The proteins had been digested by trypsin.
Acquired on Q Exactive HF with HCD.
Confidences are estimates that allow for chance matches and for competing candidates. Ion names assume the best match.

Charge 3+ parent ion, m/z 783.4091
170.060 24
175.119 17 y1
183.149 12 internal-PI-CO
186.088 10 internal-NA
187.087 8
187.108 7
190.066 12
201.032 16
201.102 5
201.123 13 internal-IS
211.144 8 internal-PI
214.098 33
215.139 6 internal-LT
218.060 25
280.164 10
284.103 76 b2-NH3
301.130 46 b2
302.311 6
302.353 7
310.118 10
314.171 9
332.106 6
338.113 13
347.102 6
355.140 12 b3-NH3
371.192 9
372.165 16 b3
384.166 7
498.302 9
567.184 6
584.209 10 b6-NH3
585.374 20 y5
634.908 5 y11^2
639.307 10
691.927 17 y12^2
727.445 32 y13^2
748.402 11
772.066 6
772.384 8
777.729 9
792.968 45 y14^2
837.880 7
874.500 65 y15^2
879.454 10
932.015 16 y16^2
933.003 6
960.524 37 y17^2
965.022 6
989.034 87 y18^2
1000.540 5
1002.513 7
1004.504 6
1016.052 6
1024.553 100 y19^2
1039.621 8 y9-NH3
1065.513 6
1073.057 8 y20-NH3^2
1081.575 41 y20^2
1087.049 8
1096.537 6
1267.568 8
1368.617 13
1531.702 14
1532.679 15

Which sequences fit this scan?
WNAGGDYMANVLTTIRPIISR
Confidence: 0.99

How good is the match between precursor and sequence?
Computed m/z 783.4108, giving -2.2 ppm error.